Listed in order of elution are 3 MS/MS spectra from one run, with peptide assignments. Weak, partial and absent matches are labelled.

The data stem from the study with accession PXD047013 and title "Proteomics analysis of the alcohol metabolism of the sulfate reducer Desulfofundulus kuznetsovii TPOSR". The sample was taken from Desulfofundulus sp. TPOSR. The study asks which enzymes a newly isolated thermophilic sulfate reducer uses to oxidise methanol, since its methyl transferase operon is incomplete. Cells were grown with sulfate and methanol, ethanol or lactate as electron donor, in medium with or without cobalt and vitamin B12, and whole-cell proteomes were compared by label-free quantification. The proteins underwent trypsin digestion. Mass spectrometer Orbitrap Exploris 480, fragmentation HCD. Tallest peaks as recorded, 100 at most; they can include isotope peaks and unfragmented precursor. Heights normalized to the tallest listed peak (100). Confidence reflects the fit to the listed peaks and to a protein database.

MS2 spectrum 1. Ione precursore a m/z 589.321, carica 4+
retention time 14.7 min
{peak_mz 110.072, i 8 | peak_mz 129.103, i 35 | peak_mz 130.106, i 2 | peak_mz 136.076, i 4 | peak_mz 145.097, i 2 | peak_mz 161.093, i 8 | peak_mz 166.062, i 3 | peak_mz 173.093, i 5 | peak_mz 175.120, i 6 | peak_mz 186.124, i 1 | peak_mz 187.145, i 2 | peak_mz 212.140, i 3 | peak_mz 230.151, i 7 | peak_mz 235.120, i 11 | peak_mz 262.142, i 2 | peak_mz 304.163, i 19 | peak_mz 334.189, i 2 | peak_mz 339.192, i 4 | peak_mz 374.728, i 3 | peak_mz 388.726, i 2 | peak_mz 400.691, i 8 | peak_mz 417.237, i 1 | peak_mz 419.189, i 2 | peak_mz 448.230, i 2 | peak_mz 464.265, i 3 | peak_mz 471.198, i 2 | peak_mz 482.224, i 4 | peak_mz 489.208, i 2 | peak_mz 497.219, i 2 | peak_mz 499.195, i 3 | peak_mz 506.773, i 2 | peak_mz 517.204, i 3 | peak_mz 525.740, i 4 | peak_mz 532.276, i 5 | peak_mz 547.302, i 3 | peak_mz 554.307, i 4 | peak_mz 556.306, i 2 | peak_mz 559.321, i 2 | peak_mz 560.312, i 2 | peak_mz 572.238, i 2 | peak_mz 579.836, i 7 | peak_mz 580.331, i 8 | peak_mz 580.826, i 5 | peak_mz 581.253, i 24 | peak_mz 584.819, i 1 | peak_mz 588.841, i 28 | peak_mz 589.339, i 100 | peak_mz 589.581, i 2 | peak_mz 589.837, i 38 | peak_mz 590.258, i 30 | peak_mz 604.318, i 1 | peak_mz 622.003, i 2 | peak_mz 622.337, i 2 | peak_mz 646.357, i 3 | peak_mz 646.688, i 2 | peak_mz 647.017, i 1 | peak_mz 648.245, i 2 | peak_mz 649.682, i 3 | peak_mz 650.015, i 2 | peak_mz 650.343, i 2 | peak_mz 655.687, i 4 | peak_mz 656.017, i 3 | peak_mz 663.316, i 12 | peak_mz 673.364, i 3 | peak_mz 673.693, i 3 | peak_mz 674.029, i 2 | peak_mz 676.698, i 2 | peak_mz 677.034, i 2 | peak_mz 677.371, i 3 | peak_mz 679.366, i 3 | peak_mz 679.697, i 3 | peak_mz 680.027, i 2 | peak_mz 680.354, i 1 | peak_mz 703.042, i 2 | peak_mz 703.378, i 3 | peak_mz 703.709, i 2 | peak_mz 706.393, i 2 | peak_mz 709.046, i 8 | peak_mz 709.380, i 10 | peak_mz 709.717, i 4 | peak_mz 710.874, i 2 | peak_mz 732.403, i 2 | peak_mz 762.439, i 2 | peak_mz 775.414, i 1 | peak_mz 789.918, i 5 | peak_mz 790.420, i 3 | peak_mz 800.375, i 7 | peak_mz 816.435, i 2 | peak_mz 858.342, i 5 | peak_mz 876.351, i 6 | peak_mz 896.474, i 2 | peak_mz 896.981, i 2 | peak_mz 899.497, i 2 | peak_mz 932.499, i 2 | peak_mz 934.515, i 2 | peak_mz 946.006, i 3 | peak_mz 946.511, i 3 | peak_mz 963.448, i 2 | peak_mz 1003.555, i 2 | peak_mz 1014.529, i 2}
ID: TKPHVNVGTIGHVDHGKTTLTAA - 0.99
Mods: none | Formula: C102H168N32O32 | Calculated monoisotopic mass: 2353.2502 Da | Backbone bonds with an ion: 13 of 22 | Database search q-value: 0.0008 | Residues whose order the peaks leave open: T1-K2, I10-V13, G16-L20
Annotated peaks: 161.093: y2; 262.142: y3; 762.439: y8; 899.497: y9; 1014.529: y10; 789.918: y16++; 896.474: y18++; 946.006: y19++; 676.698: y20+++; 709.046: y21+++; 230.151: b2; 464.265: b4; 677.371: b6; 339.192: b6++; 388.726: b7++; 417.237: b8++; 934.515: b9; 212.140: b2-H2O; 816.435: b8-NH3; 584.819: prec-H2O++++; 334.189: internal PHV; 448.230: internal PHVN; 547.302: internal PHVNV; 604.318: internal PHVNVG; 110.072: immonium H; 677.034: y20+++ M+1; 709.380: y21+++ M+1; 709.717: y21+++ M+2; 790.420: y16++ M+1; 896.981: y18++ M+1; 946.511: y19++ M+1

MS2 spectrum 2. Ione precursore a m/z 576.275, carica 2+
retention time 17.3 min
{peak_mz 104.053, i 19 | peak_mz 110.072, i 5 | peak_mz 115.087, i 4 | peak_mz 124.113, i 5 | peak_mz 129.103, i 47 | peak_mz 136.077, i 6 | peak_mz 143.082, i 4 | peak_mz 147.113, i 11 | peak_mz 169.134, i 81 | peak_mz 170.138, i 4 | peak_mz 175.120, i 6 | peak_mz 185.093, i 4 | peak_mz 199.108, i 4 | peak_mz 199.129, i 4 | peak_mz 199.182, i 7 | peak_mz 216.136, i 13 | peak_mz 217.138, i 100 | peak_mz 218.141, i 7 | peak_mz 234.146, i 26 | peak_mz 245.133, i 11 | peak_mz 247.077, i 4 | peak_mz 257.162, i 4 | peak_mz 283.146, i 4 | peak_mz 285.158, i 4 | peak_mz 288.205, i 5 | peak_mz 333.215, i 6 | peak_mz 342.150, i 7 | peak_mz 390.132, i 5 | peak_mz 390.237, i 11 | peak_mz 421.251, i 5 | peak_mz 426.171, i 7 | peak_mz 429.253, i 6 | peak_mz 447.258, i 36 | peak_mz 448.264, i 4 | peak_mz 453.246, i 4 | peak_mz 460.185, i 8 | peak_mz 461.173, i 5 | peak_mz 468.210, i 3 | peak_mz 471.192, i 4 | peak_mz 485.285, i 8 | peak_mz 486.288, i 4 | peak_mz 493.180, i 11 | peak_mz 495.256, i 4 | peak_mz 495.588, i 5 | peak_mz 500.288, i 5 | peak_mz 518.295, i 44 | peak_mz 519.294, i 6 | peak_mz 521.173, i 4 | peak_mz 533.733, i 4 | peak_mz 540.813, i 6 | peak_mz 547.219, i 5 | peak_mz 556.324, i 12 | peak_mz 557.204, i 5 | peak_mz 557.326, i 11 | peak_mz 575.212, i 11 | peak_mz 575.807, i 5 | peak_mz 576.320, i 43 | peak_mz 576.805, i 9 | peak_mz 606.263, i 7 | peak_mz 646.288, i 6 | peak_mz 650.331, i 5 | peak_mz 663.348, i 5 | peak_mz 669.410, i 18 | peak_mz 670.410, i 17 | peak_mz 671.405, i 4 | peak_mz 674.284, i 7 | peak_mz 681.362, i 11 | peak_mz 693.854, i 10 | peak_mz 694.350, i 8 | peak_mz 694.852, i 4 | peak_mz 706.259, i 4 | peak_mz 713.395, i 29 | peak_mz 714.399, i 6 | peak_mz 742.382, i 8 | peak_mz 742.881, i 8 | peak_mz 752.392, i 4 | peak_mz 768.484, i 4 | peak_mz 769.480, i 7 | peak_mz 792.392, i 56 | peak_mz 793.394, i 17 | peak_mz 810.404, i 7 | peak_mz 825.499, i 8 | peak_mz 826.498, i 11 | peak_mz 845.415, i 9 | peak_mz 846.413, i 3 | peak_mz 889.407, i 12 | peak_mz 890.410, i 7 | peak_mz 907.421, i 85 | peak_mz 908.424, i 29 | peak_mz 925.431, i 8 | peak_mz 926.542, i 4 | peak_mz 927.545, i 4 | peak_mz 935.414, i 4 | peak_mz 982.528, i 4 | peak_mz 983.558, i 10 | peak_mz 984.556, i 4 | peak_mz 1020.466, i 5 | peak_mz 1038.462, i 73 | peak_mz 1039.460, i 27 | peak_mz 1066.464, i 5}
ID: IMD[Dehydrated]EYAGGVSK - 0.45; IMDE[Dehydrated]YAGGVSK - 0.40
The doubt is over which residue is modified.
Annotated peaks for the leading candidate: 147.113: y1; 234.146: y2; 333.215: y3; 390.237: y4; 447.258: y5; 518.295: y6; 681.362: y7; 810.404: y8; 907.421: y9; 1038.462: y10; 245.133: b2; 342.150: b3; 471.192: b4; 129.103: y1-H2O; 216.136: y2-H2O; 429.253: y5-H2O; 500.288: y6-H2O; 663.348: y7-H2O; 792.392: y8-H2O; 889.407: y9-H2O; 217.138: a2; 285.158: internal AGGV; 390.132: internal D[Dehydrated]EY; 521.173: internal MD[Dehydrated]EY; 104.053: immonium M; 136.077: immonium Y; 218.141: a2 M+1; 448.264: y5 M+1; 519.294: y6 M+1; 793.394: y8-H2O M+1; 890.410: y9-H2O M+1; 908.424: y9 M+1; 1039.460: y10 M+1

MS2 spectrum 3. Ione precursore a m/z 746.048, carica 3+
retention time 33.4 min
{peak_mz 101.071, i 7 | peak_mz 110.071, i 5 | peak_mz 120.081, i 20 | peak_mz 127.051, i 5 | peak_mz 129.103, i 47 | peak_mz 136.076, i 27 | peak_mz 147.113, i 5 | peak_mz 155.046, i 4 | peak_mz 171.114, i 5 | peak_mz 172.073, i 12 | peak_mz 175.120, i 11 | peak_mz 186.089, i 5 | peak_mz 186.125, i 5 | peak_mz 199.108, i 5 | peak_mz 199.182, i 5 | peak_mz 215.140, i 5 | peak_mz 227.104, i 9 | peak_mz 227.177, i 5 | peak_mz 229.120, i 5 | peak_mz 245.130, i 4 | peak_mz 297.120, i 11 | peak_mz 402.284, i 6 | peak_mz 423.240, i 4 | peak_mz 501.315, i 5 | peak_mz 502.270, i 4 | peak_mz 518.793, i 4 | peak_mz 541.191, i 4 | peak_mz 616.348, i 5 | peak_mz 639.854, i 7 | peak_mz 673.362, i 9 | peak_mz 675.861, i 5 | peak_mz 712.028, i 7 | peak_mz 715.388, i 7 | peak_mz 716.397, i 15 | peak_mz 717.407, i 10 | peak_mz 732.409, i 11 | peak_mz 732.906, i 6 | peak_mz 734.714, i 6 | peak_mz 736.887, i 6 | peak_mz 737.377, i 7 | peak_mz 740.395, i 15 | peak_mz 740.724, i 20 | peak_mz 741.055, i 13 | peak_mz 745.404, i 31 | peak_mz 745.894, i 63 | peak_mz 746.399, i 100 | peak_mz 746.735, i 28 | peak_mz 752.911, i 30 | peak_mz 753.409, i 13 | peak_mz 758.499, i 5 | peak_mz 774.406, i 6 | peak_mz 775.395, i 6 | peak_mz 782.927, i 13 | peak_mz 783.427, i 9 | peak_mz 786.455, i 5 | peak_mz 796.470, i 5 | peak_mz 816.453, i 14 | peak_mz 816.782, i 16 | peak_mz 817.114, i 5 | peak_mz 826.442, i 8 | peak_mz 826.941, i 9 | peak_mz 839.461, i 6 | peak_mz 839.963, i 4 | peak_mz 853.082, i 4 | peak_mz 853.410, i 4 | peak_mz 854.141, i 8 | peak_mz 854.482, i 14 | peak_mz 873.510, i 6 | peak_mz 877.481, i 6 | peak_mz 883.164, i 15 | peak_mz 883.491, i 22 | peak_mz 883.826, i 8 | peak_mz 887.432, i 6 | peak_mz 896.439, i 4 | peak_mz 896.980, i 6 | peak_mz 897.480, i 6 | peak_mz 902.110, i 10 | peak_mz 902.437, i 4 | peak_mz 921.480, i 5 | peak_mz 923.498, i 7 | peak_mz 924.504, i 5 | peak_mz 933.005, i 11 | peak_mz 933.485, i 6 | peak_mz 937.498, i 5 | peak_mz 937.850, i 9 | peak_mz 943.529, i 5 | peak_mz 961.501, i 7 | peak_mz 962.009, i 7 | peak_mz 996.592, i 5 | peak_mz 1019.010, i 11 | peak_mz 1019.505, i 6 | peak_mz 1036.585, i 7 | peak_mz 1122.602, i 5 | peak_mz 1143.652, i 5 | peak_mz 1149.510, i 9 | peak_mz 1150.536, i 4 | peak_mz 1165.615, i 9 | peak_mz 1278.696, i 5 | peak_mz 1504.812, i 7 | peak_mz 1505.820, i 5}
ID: EGQEDLTLEVAQHLGN[Deamidated]NIVR - 0.95; EGQEDLTLEVAQHLGNN[Deamidated]IVR - 0.05
The doubt is over which residue is modified.
Mods: deamidation on N16 | Formula: C94H154N28O35 | Calculated monoisotopic mass: 2235.1131 Da | Backbone bonds with an ion: 13 of 19 | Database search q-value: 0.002 | Residues whose order the peaks leave open: E1-Q3, E9-V10, A11-Q12, N17-V19
Annotated peaks for the leading candidate: 175.120: y1; 501.315: y4; 616.348: y5; 673.362: y6; 786.455: y7; 923.498: y8; 1122.602: y10; 675.861: y12++; 732.409: y13++; 782.927: y14++; 839.461: y15++; 896.980: y16++; 961.501: y17++; 774.406: y14-NH3++; 297.120: b3-H2O; 541.191: b5-H2O; 101.071: immonium Q; 110.071: immonium H; 732.906: y13++ M+1; 783.427: y14++ M+1; 839.963: y15++ M+1; 897.480: y16++ M+1; 924.504: y8 M+1; 962.009: y17++ M+1